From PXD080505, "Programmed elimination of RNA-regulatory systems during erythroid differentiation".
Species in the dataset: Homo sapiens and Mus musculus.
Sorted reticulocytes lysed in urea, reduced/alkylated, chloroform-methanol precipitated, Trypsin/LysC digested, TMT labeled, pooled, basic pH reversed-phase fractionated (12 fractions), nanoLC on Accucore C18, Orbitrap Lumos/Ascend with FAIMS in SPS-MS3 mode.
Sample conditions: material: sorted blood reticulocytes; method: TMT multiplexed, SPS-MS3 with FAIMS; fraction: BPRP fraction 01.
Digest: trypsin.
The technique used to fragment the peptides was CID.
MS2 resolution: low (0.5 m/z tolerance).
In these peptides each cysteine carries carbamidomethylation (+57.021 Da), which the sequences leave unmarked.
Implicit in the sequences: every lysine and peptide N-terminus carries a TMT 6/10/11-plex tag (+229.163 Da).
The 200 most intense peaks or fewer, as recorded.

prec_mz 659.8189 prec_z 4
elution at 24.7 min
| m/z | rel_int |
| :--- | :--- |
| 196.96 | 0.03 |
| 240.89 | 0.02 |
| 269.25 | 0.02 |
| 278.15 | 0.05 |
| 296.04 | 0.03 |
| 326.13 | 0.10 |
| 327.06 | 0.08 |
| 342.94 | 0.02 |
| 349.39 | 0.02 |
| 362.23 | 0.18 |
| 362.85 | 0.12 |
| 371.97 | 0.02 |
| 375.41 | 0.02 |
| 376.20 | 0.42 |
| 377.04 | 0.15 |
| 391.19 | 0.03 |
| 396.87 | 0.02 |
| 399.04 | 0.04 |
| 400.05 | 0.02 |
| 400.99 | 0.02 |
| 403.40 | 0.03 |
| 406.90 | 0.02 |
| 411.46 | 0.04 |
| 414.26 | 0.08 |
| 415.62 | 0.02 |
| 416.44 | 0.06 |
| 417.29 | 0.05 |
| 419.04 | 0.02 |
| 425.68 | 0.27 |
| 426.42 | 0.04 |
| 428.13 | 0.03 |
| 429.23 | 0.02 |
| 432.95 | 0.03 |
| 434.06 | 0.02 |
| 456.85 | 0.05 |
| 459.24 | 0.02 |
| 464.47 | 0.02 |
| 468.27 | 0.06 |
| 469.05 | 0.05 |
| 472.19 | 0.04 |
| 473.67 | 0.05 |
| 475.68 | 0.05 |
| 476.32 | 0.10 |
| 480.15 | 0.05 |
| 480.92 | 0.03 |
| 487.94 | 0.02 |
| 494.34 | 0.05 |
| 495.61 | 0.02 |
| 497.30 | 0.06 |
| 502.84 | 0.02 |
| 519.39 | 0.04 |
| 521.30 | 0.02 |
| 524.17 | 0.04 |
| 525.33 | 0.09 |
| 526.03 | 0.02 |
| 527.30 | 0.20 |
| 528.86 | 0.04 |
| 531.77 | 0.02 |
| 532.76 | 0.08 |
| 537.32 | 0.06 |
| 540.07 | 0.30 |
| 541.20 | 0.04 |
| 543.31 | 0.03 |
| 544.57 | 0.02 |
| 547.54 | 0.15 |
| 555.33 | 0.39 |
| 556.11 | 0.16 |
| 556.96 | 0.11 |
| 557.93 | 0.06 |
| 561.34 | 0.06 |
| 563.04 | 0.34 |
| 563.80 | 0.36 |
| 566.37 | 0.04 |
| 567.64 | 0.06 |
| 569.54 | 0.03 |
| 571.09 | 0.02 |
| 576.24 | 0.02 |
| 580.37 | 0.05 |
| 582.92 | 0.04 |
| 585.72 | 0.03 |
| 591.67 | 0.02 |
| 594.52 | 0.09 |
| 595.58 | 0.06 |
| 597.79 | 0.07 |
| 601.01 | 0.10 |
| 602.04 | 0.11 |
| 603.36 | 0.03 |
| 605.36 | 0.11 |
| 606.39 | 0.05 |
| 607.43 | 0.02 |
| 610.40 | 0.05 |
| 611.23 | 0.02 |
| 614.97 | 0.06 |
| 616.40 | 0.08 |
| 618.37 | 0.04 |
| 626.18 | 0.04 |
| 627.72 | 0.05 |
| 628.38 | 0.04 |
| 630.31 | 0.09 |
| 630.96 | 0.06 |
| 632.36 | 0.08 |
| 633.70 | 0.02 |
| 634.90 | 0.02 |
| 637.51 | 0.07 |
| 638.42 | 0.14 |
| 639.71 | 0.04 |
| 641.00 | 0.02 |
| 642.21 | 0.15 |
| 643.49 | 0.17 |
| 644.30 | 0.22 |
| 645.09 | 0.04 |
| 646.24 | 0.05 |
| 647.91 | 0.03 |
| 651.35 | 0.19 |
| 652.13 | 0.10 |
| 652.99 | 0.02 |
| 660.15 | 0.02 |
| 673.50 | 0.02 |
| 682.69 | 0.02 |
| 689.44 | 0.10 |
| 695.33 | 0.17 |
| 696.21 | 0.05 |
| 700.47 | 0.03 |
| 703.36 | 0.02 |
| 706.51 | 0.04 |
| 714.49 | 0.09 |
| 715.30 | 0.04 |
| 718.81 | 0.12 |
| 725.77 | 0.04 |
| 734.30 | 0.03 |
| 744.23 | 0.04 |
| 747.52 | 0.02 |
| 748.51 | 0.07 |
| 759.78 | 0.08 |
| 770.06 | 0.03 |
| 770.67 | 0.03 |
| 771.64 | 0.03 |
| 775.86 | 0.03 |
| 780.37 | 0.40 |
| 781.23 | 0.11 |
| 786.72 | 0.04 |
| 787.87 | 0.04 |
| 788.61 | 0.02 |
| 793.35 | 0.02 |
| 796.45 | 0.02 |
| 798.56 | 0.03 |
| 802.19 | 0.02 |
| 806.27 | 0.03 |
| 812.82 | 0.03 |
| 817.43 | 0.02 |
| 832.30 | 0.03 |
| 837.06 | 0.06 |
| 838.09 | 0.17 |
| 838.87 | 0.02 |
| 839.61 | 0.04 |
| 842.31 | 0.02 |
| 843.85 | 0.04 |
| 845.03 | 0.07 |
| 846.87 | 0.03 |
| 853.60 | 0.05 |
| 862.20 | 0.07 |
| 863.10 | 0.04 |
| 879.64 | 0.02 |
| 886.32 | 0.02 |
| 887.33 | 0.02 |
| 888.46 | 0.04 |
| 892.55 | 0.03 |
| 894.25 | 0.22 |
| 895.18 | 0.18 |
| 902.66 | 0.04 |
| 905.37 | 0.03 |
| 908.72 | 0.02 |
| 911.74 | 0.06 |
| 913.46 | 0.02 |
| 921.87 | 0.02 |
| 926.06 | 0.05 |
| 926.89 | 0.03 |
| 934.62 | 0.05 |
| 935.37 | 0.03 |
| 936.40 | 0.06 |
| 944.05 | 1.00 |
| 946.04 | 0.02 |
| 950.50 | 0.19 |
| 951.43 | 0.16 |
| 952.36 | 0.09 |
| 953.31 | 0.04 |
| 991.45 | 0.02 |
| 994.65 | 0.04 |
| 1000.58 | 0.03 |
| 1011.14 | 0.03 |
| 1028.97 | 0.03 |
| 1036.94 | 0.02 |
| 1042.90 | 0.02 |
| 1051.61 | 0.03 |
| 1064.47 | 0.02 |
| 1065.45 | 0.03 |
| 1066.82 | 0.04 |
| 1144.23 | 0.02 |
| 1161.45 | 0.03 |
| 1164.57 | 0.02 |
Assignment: TSHPVVIDMPEHNPGQMGGTM[+15.9949]R (75%); TSHPVVIDMPEHNPGQM[+15.9949]GGTMR (20%)
These differ only in where the modification sits.
From protein: CTP synthase 1 (Ctps1, P70698)
Species: Mus musculus
Neutral mass: 2635.246 Da
What each peak is, taking the likeliest candidate:
* 376.20 = b5^2+
* 555.33 = b3
* 563.04 = b13^3+
* 540.07 = b8^2+
* 425.68 = b6^2+
* 894.25 = y16^2+
* 527.30 = a3
* 950.50 = y9
* 718.81 = b11^2+
* 605.36 = b9^2+
* 714.49 = y13^2+
* 532.76 = y10^2+
* 480.15 = y4
* 1064.47 = y10